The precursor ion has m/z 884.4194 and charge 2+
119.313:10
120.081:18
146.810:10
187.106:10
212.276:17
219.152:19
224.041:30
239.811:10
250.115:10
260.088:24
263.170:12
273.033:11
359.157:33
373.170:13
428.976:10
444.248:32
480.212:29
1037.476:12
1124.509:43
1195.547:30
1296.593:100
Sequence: VSDGITASSDILEDMSK - 0.90
PTMs: none; Chemical formula: C72H122N18O31S; Calculated mass: 1766.8244 Da; Mass error: -0.1 ppm; Bonds covered: 7 of 16; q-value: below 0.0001; Protein: Putative membrane protein YdgH (ydgH, P96706); Position in protein: 600-616; Organism: Bacillus subtilis; Neutral mass: 1766.824 Da
Annotated peaks: 1296.593 is y12, 1124.509 is y10, 359.157 is b4, 1195.547 is y11, 480.212 is y4, 260.088 is SDG internal, 373.170 is SDGI internal, 1037.476 is y9, 187.106 is b2

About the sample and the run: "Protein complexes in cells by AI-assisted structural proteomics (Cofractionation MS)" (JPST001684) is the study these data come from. The sample material stems from Bacillus subtilis subsp. subtilis str. 168. Sample conditions: strain: 168. Digest: trypsin. Measured on Q Exactive.